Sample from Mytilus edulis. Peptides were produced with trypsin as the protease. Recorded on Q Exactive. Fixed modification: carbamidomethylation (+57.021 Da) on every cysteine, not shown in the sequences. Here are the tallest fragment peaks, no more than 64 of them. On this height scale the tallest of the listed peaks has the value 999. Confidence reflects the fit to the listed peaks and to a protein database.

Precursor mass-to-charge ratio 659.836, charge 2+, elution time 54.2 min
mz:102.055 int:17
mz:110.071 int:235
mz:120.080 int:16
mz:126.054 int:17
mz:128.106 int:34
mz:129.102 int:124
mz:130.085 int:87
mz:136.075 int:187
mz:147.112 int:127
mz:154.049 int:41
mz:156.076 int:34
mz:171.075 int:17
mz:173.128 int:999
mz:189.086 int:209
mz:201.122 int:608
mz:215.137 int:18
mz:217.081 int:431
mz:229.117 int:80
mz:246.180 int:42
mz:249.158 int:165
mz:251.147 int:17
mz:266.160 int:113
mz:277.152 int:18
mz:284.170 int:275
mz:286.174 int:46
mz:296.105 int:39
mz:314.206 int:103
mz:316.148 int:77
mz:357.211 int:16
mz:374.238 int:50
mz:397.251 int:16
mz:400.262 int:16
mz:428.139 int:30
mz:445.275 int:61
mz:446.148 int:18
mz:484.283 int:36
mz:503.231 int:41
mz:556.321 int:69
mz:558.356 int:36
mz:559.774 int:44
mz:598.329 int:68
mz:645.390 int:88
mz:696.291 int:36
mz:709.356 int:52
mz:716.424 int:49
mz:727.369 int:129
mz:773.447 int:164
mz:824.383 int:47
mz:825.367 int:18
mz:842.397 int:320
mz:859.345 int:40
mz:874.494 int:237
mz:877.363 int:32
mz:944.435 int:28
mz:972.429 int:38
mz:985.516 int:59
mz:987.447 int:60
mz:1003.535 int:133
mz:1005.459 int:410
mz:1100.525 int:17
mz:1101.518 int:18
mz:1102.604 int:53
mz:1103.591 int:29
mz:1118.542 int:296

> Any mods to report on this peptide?
No modifications to list.

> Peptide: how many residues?
11 residues long.

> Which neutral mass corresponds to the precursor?
The calculation (m/z − 1.00728) × 2 returns 1317.657 Da.

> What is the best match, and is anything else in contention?
SILYDENSIHK
Probability: 0.99

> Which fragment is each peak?
102.06 [imm E] | 110.07 [imm H] | 129.10 [y1-H2O] | 130.09 [y1-NH3] | 136.08 [imm Y] | 147.11 [y1] | 173.13 [a2] | 201.12 [b2] | 249.16 [internal LY-CO] | 251.15 [internal IH] | 266.16 [y2-H2O] | 277.15 [internal LY] | 284.17 [y2] | 314.21 [b3] | 397.25 [y3] | 446.15 [internal DENS] | 484.28 [y4] | 503.23 [y8²⁺] | 559.77 [y9²⁺] | 598.33 [y5] | 709.36 [y6-H2O] | 727.37 [y6] | 824.38 [y7-H2O] | 825.37 [y7-NH3] | 842.40 [y7] | 987.45 [y8-H2O] | 1005.46 [y8] | 1100.53 [y9-H2O] | 1101.52 [y9-NH3] | 1118.54 [y9]
Probable co-eluting peptide: SEVETGASLAQVK (2+, m/z 659.84): 217.08 [b2] | 246.18 [y2] | 316.15 [b3] | 374.24 [y3] | 445.28 [y4] | 558.36 [y5] | 645.39 [y6] | 716.42 [y7] | 773.45 [y8] | 874.49 [y9] | 1003.54 [y10] | 1102.60 [y11]